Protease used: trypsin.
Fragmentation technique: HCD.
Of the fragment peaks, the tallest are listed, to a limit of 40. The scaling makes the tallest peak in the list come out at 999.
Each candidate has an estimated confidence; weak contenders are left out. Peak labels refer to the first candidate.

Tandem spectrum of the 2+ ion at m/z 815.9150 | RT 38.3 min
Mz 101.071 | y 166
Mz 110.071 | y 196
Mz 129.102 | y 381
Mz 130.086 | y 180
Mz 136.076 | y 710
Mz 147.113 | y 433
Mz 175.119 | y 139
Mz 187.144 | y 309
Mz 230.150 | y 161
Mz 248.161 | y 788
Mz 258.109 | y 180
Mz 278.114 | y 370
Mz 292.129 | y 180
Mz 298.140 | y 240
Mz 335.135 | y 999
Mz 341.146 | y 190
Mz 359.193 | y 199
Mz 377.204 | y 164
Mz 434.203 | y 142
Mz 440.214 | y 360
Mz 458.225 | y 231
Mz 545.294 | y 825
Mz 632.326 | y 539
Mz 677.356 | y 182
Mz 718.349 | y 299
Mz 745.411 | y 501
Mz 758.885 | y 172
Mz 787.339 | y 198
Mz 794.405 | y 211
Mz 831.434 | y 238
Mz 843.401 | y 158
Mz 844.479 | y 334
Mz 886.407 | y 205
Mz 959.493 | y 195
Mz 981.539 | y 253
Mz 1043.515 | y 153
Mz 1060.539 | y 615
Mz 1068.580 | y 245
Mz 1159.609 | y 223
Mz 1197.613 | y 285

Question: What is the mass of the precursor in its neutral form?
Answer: 1629.815 Da, i.e. (m/z − 1.00728) × 2.

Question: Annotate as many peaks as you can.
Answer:
- 147.11: y1+ +K
- 248.16: y2+ +T
- 377.20: y3+ +E
- 545.29: y5+ +PA
- 632.33: y6+ +S
- 745.41: y7+ +L
- 844.48: y8+ +V
- 981.54: y9+ +H
- 1068.58: y10+ +S
- 1197.61: y11+ +E
- 677.36: y13++ +GV
- 758.89: y14++ +Y
- 278.11: b2+ +(carb)-AY
- 335.14: b3+ +G
- 434.20: b4+ +V
- 787.34: b7+ +ESH
- 886.41: b8+ +V
- 129.10: y1-H2O+
- 130.09: y1-NH3+
- 230.15: y2-H2O+
- 359.19: y3-H2O+
- 298.14: internal-PAE
- 110.07: imm H
- 136.08: imm Y

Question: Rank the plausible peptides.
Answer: (carb)-AYGVESHVLSPAETK [90%]

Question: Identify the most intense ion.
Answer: What appears at m/z 335.135 is b3+, namely the first 3 residues (AYG), charge 1+.

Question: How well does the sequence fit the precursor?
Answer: Calc. m/z 815.9072, error +9.6 ppm.

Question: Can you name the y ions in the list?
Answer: y1, y2, y3, y5, y6, y7, y8, y9, y10, y11, y13 and y14.